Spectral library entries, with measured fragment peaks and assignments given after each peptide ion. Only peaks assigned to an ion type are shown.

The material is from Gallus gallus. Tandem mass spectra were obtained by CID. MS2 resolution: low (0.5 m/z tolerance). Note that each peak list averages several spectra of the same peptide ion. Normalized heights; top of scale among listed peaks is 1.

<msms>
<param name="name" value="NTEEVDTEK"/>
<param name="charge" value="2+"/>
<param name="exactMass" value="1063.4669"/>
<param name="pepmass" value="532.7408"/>
<mz>188.10 199.10 216.10 345.20 377.30 475.80 492.30 524.00 591.30 720.30 721.40 831.40 849.40 850.40</mz>
<height>0.013 0.011 0.061 0.012 0.021 0.036 0.045 1.000 0.047 0.107 0.019 0.014 0.210 0.042</height>
<annotation>"a2" "b2-NH3" "b2" "b3" "y3" "y8++" "y4" "p-H2O++" "y5" "y6" "y6 isotope" "y7-H2O" "y7" "y7 isotope"</annotation>
</msms>
Certainty: 0.99

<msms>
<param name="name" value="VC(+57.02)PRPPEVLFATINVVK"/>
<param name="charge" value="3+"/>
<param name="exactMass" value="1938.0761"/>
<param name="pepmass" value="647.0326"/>
<mz>260.10 468.30 525.00 572.40 598.50 634.00 673.50 674.50 675.50 684.60 732.00 744.50 745.50 831.80 836.40 840.80 847.70 891.50 892.50 897.20 935.50 936.50 1048.60 1049.60</mz>
<height>0.057 0.026 0.127 0.031 0.129 0.103 0.079 0.022 0.029 0.026 0.026 0.088 0.027 0.142 0.022 1.000 0.034 0.086 0.034 0.066 0.034 0.015 0.036 0.015</height>
<annotation>"b2" "b8++" "b9++" "y5" "b10++" "b11++" "y6" "y6 isotope" "b12-H2O++" "b12++" "b13-H2O++" "y7" "y7 isotope" "y15-H2O++" "b7" "y15++" "b15++" "y8" "y8 isotope" "b16++" "b8" "b8 isotope" "b9" "b9 isotope"</annotation>
</msms>
Certainty: 0.99